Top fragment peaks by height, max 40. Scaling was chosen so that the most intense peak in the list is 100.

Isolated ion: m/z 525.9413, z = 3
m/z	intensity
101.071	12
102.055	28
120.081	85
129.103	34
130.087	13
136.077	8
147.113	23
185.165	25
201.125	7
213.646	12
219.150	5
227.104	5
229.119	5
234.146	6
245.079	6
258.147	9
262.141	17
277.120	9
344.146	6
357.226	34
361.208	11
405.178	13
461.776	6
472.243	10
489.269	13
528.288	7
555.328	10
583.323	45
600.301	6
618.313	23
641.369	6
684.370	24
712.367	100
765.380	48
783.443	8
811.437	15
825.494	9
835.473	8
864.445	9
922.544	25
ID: RLSPEEVFEQVDK
Assignment confidence: 0.99
Alternatives: none in contention
Mods: none
Chemical formula: C69H110N18O24
Calculated mass: 1574.7940 Da
Precursor mass error: +5.1 ppm
Explained intensity: 81%
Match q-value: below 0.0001
Species: Saccharomyces cerevisiae
Fragment ions:
101.071	12	Imm-Q
102.055	28	Imm-E
120.081	85	Imm-F
129.103	34	y1-H2O
130.087	13	y1-NH3
136.077	8	unassigned
147.113	23	y1
185.165	25	unassigned
201.125	7	internal LS
213.646	12	unassigned
219.150	5	unassigned
227.104	5	internal PE
229.119	5	internal EV
234.146	6	unassigned
245.079	6	unassigned
258.147	9	unassigned
262.141	17	y2
277.120	9	internal FE
344.146	6	unassigned
357.226	34	b3
361.208	11	y3
405.178	13	internal FEQ
461.776	6	unassigned
472.243	10	y4-NH3
489.269	13	y4
528.288	7	unassigned
555.328	10	a5
583.323	45	b5
600.301	6	y5-H2O
618.313	23	y5
641.369	6	unassigned
684.370	24	a6
712.367	100	b6
765.380	48	y6
783.443	8	a7
811.437	15	b7
825.494	9	unassigned
835.473	8	unassigned
864.445	9	y7
922.544	25	unassigned

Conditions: The sample was prepared from Saccharomyces cerevisiae. Experimental condition: material: mitochondria; genotype: fmp40 deletion; method: Orbitrap Exploris 480, DDA positive mode. Proteolytic enzyme: trypsin. Peptide fragmentation: HCD.